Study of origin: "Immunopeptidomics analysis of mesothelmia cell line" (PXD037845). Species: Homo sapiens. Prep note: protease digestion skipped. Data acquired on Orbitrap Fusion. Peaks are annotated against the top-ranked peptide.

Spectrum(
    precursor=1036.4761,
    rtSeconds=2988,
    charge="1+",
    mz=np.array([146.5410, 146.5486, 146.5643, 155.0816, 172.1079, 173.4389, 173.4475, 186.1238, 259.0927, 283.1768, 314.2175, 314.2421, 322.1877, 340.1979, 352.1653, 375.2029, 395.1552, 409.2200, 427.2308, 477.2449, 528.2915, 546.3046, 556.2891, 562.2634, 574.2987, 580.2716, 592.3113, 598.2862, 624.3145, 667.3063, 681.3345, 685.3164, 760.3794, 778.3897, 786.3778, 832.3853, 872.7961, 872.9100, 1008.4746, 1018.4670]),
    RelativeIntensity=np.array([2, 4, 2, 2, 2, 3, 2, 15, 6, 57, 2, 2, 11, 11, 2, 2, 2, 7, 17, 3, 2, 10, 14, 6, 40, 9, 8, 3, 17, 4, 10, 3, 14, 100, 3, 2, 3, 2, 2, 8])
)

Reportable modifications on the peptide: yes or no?
None.

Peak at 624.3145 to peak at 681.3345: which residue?
The gap comes to 57.0200. The residue that fits is glycine (G), residue mass 57.0215.

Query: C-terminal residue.
That is tryptophan (W).

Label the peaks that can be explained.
{"352.1653": "y2+ +FW", "624.3145": "y5+ +KGS", "681.3345": "y6+ +G", "778.3897": "y7+ +P", "259.0927": "b2+ +EE", "598.2862": "b6+", "685.3164": "b7+ +S", "832.3853": "b8+ +F", "760.3794": "y7-H2O+", "395.1552": "b4-H2O+", "580.2716": "b6-H2O+", "667.3063": "b7-H2O+", "1018.4670": "p-H2O+", "155.0816": "PG internal", "186.1238": "GK internal", "283.1768": "PGK internal", "340.1979": "PGKG internal", "427.2308": "PGKGS internal", "574.2987": "PGKGSF internal"}

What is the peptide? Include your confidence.
EEPGKGSFW
Estimated probability: 99%

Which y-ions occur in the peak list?
y2, y5, y6 and y7.

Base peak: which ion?
m/z 778.3897: y7+, the last 7 residues (PGKGSFW), charge 1+.